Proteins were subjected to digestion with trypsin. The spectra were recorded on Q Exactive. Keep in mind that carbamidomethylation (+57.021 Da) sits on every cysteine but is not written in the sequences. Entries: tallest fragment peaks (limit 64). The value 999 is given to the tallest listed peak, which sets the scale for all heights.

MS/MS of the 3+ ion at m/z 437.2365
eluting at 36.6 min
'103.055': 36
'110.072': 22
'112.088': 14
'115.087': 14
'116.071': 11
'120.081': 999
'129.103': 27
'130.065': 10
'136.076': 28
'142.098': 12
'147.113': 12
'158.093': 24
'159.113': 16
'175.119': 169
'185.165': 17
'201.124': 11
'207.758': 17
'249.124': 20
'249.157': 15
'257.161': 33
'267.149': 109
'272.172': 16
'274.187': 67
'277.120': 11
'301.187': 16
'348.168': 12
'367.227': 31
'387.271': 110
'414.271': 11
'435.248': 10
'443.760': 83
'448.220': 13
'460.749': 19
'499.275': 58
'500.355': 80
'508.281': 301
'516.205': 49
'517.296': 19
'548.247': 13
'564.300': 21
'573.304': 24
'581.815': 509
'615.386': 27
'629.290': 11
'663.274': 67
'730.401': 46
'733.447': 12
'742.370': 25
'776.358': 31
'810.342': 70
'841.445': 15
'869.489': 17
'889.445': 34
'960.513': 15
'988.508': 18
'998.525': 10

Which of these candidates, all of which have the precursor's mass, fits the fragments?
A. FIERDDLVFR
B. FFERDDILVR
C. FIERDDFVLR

B, sequence FFERDDILVR. Compare the matched b and y ions: 6 for A, 9 for B and 5 for C.

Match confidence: 0.99
Peak identities: 112.09 = immonium R-NH3; 120.08 = immonium F; 158.09 = y1-NH3+; 175.12 = y1+; 249.12 = internal-FE-CO; 257.16 = y2-NH3+; 267.15 = a2+; 274.19 = y2+; 277.12 = internal-FE; 387.27 = y3+; 435.25 = y7-NH3++; 443.76 = y7++; 499.28 = y8-H2O++; 500.36 = y4+; 508.28 = y8++; 516.21 = internal-ERDD; 548.25 = internal-FERD; 573.30 = y9-NH3++; 581.82 = y9++; 615.39 = y5+; 810.34 = b6+; 869.49 = y7-NH3+; 998.53 = y8-NH3+